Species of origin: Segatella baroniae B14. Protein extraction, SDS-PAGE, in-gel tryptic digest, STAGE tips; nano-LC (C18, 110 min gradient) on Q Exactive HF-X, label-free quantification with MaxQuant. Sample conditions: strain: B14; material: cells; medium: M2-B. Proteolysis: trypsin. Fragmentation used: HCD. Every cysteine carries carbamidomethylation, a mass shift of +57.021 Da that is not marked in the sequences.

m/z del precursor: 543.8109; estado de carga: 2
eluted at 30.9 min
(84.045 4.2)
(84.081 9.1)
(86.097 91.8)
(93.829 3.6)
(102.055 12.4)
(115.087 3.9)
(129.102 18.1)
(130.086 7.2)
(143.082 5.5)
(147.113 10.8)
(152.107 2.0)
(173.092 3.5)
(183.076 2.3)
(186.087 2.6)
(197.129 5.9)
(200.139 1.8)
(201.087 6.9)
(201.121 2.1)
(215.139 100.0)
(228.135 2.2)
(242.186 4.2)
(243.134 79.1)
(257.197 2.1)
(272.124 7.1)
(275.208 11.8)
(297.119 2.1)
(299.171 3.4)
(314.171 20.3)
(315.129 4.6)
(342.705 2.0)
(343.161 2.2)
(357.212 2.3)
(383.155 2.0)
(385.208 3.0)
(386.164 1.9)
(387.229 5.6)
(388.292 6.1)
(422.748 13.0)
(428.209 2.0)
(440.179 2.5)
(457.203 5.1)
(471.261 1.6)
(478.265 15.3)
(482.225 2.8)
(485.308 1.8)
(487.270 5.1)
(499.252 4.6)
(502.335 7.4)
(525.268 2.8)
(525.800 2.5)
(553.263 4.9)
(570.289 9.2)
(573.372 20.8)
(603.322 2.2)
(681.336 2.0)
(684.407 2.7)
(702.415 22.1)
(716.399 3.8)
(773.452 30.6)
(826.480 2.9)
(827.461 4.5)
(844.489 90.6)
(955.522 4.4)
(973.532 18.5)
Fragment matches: 147.113 = y1 +K, 275.208 = y2 +K, 388.292 = y3 +L, 502.335 = y4 +N, 573.372 = y5 +A, 702.415 = y6 +E, 773.452 = y7 +A, 387.229 = y7++, 844.489 = y8 +A, 422.748 = y8++, 973.532 = y9 +E, 487.270 = y9++, 243.134 = b2 +LE, 314.171 = b3 +A, 385.208 = b4 +A, 129.102 = y1-H2O, 130.086 = y1-NH3, 257.197 = y2-H2O, 485.308 = y4-NH3, 684.407 = y6-H2O, 342.705 = y6-H2O++, 826.480 = y8-H2O, 827.461 = y8-NH3, 955.522 = y9-H2O, 478.265 = y9-H2O++, 215.139 = a2, 357.212 = a4, 115.087 = int. AA-CO, 143.082 = int. AA, 173.092 = int. EA-CO, 183.076 = int. EA-H2O, 186.087 = int. AN, 200.139 = int. NL-CO, 201.087 = int. EA, 228.135 = int. NL, 242.186 = int. LK, 272.124 = int. EAA, 297.119 = int. EAN-H2O, 299.171 = int. ANL, 315.129 = int. EAN, 343.161 = int. AAEA, 386.164 = int. AEAN, 84.045 = immonium E-H2O, 84.081 = immonium K-NH3, 86.097 = immonium L/I, 102.055 = immonium E
Candidate: LEAAEANLKK
ID confidence: near certain, 99%
Modifications: none
Formula: C47H83N13O16
Theoretical neutral mass: 1085.6081 Da
Precursor error: -0.8 ppm
Matched intensity: 92%
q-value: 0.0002
Order taken from the database: none